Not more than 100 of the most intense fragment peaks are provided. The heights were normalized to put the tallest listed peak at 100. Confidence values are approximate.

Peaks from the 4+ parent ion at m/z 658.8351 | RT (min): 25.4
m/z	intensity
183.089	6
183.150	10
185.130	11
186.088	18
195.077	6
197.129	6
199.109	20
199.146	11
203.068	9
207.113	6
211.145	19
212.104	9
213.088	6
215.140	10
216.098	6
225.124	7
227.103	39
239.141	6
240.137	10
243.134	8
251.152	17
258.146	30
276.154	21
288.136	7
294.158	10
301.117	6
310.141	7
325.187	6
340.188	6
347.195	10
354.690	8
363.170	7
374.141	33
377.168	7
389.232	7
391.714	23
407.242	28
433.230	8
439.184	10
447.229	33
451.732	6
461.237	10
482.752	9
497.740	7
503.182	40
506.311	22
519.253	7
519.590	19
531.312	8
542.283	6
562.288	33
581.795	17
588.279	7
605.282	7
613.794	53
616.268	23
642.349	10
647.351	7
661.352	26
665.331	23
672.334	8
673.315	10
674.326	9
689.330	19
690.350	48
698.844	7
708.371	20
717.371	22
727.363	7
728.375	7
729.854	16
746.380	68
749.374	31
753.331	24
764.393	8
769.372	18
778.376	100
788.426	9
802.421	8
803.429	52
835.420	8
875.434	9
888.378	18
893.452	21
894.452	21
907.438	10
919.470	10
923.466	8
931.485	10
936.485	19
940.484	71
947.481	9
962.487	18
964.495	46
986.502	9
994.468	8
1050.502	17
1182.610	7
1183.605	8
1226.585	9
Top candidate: HK[+27.9949]LVSDGQALPEM[+15.9949]EIHLQTNAEK
Posterior probability: 70%
Could also be: [+27.9949]-HKLVSDGQALPEM[+15.9949]EIHLQTNAEK [20%]
Localization is not certain.
Protein's organism: Homo sapiens | Precursor neutral mass: 2631.311 Da
Explained peaks for the leading candidate:
y(2)	276.154
y(3)	347.195
y(4)	461.237
y(5)	562.288
y(6)	690.350
y(7)	803.429
y(8)	940.484
y(10)	1182.610
y(11)++	665.331
y(12)++	729.854
y(13)++	778.376
y(13)+++	519.253
b(2)	294.158
b(3)	407.242
b(4)	506.311
b(6)	708.371
b(6)++	354.690
b(8)	893.452
b(8)++	447.229
b(9)	964.495
b(9)++	482.752
y(2)-H2O	258.146
y(6)-H2O	672.334
y(6)-NH3	673.315
y(8)-NH3	923.466
y(13)-CH4SO++	746.380
y(13)-H2O++	769.372
b(3)-H2O	389.232
b(8)-H2O	875.434
internal LP-CO	183.150
internal AL	185.130
internal GQ	186.088
internal PE-CO	199.109
internal SD	203.068
internal LP	211.145
internal EI-CO	215.140
internal TN	216.098
internal EI-H2O	225.124
internal PE	227.103
internal EI	243.134
internal IH	251.152
internal DGQ	301.117
internal LPE	340.188
internal PEM[+15.9949]	374.141
internal PEM[+15.9949]E	503.182
internal PEM[+15.9949]EI	616.268
internal PEM[+15.9949]EIH	753.331
b(8) isotope	894.452
y(10) isotope	1183.605

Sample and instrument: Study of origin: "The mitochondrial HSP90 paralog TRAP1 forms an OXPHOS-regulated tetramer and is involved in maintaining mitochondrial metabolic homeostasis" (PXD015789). The sample originates from Homo sapiens. Sample details: strain: HEK293T; material: mitochondrial lysate pull-down; treatment: bait: TRAP1 ΔStrap (hyperactive ATPase). Enzyme used for proteolysis: trypsin. These are HCD spectra acquired on Q Exactive.